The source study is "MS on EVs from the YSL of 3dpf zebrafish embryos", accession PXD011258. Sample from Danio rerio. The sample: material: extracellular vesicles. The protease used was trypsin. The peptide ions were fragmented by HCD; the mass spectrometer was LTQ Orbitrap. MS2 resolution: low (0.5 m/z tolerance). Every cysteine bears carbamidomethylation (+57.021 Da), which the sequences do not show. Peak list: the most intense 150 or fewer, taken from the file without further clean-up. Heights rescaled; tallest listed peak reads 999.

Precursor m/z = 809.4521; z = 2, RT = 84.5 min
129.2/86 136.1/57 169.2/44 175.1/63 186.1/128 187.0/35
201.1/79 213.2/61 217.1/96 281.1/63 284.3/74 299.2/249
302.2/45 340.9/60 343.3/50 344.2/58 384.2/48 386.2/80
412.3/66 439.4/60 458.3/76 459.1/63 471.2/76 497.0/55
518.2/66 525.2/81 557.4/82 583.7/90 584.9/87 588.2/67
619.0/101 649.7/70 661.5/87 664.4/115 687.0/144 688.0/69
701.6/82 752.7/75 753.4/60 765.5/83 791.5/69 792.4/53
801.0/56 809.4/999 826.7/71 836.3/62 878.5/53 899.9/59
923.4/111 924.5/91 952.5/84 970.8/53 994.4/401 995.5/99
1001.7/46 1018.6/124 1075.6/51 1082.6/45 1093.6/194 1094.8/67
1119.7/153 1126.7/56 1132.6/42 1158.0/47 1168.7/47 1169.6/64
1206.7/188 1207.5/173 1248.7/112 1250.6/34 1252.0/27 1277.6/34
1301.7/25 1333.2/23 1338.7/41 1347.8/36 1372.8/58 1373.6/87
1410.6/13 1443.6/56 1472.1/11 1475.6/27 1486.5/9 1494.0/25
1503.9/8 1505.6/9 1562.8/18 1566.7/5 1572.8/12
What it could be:
- ANLILVASATPQTYR, 99%
PTMs: none
Chemical formula: C72H120N20O22
Calculated mass: 1616.8886 Da
Bond coverage: 10 of 14
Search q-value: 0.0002
Taxon: Danio rerio
Precursor neutral mass: 1616.890 Da
Order not shown by the fragments: A1-N2, P11-Y14
Assigned peaks: y(1) at 175.1 | y(5) at 664.4 | y(6) at 765.5 | y(7) at 836.3 | y(8) at 923.4 | y(9) at 994.4 | y(10) at 1093.6 | y(11) at 1206.7 | b(2) at 186.1 | b(3) at 299.2 | b(4) at 412.3 | y(10)-H2O at 1075.6 | y(12)-H2O at 1301.7 | b(2)-NH3 at 169.2 | b(3)-H2O at 281.1 | a(4) at 384.2 | immonium Y at 136.1 | y(9) 13C at 995.5 | y(10) 13C at 1094.8 | y(11) 13C at 1207.5